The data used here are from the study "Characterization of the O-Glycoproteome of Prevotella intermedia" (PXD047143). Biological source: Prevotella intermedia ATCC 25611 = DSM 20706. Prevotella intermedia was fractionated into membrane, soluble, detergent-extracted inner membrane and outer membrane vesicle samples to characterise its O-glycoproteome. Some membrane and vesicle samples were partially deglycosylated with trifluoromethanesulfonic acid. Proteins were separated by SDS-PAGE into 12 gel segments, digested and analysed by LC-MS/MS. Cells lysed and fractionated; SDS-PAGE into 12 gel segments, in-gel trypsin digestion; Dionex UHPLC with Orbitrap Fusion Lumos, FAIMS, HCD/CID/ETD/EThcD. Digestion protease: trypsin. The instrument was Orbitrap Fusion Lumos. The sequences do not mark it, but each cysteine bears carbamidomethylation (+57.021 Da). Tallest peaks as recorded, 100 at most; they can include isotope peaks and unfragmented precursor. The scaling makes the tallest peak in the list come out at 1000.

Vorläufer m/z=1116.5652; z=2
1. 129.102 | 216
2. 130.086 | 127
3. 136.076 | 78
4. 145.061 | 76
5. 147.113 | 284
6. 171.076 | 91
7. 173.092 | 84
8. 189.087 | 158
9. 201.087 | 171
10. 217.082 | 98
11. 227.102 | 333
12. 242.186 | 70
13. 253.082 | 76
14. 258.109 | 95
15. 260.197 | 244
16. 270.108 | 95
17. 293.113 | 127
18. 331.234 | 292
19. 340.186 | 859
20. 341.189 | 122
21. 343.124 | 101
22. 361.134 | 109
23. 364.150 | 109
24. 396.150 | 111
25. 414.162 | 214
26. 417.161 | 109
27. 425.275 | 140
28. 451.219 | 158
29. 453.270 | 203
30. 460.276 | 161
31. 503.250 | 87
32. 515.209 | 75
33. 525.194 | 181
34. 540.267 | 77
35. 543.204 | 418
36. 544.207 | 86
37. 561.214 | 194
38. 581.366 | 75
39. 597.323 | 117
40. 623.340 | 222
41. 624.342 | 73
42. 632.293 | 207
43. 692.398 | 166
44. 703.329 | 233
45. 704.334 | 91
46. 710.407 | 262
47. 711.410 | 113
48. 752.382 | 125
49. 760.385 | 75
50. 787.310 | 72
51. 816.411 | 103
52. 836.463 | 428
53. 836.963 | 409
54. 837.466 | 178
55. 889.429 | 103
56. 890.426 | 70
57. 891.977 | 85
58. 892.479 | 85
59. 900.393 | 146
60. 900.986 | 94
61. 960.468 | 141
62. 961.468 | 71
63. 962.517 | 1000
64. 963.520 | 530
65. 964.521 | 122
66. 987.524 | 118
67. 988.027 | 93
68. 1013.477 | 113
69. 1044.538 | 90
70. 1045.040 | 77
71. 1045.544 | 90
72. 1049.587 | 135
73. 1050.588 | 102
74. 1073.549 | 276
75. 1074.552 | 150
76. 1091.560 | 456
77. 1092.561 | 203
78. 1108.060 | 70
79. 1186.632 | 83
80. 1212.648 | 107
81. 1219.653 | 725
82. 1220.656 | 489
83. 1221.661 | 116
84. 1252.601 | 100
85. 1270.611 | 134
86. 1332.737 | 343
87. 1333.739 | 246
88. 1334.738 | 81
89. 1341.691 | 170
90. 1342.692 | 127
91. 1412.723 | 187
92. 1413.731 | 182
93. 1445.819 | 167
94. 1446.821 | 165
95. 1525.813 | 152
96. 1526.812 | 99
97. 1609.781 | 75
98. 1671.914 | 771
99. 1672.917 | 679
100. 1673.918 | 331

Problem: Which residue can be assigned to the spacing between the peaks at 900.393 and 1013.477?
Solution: The step is 113.084; leucine or isoleucine (L/I) has residue mass 113.084 and matches it.

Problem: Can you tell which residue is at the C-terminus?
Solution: K, lysine.

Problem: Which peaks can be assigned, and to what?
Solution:
* 147.113 = y1
* 260.197 = y2
* 331.234 = y3
* 460.276 = y4
* 623.340 = y5
* 752.382 = y6
* 962.517 = y8
* 1091.560 = y9
* 1219.653 = y10
* 1332.737 = y11
* 1445.819 = y12
* 1671.914 = y14
* 836.463 = y14^2
* 900.986 = y15^2
* 1044.538 = y18^2
* 145.061 = b2
* 361.134 = b4
* 561.214 = b6
* 787.310 = b8
* 900.393 = b9
* 1013.477 = b10
* 1270.611 = b12
* 1609.781 = b15
* 129.102 = y1-H2O
* 130.086 = y1-NH3
* 242.186 = y2-H2O
* 1073.549 = y9-H2O
* 891.977 = y15-H2O^2
* 343.124 = b4-H2O
* 414.162 = b5-H2O
* 543.204 = b6-H2O
* 1252.601 = b12-H2O
* 1108.060 = prec-NH3^2
* 173.092 = int TA
* 189.087 = int DT-CO
* 201.087 = int AE
* 217.082 = int DT
* 227.102 = int EP
* 293.113 = int EY
* 340.186 = int PEL
* 364.150 = int YEA
* 417.161 = int DTAE
* 453.270 = int PELI
* 503.250 = int PLEY
* 581.366 = int PELIK
* 632.293 = int PLEYE
* 703.329 = int PLEYEA
* 710.407 = int PELIKE
* 136.076 = Y immonium
* 341.189 = int PEL iso1
* 544.207 = b6-H2O iso1
* 624.342 = y5 iso1
* 704.334 = int PLEYEA iso1
* 711.410 = int PELIKE iso1
* 836.963 = y14^2 iso1
* 837.466 = y14^2 iso2
* 892.479 = y15-H2O^2 iso1
* 963.520 = y8 iso1
* 964.521 = y8 iso2
* 1045.040 = y18^2 iso1
* 1045.544 = y18^2 iso2
* 1074.552 = y9-H2O iso1
* 1092.561 = y9 iso1
* 1220.656 = y10 iso1
* 1221.661 = y10 iso2
* 1333.739 = y11 iso1
* 1334.738 = y11 iso2
* 1446.821 = y12 iso1
* 1672.917 = y14 iso1
* 1673.918 = y14 iso2

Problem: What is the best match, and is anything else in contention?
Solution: GSDTAEPELIKEPLEYEAIK (confident, 99%)

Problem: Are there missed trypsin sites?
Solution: 1, C-terminal to K11.

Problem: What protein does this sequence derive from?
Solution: succinate dehydrogenase (sdhA, A0A0S3UKA6), residues 633 to 652.

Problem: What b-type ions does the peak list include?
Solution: b2, b4, b6, b8, b9, b10, b12 and b15.

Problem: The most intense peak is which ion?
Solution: The signal at m/z 962.517 corresponds to y8, namely the last 8 residues (PLEYEAIK), charge 1+.